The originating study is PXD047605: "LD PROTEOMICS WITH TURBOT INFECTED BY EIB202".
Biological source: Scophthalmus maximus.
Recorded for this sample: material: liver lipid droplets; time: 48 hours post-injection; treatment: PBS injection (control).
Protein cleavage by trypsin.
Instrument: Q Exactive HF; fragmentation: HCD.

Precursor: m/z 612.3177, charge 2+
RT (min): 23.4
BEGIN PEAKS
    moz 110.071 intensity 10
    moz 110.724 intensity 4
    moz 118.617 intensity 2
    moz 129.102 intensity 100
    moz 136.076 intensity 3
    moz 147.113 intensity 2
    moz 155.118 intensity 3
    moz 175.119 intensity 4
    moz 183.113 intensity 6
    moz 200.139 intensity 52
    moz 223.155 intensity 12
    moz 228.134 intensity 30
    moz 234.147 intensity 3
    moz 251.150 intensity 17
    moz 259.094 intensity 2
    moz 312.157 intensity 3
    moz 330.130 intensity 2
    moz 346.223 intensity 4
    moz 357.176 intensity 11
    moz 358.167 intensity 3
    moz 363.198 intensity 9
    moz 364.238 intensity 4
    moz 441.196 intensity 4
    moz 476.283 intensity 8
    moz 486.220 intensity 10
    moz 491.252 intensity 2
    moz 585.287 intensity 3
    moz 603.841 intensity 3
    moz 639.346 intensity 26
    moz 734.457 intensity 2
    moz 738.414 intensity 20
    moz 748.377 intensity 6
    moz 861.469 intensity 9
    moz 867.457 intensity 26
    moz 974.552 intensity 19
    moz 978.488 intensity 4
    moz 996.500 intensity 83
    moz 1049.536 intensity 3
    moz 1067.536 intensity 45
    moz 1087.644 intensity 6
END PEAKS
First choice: [Carbamidomethyl]-VAEEVYLSTR
ID confidence: moderate
Lower-ranked matches: none close
Measured neutral mass: 1222.621 Da
Labelled peaks: 175.119 -> y(1), 363.198 -> y(3), 476.283 -> y(4), 639.346 -> y(5), 738.414 -> y(6), 867.457 -> y(7), 996.500 -> y(8), 1067.536 -> y(9), 228.134 -> b(2), 357.176 -> b(3), 486.220 -> b(4), 585.287 -> b(5), 978.488 -> y(8)-H2O, 129.102 -> a(1), 200.139 -> a(2), 259.094 -> internal-EE, 330.130 -> internal-AEE, 136.076 -> Imm-Y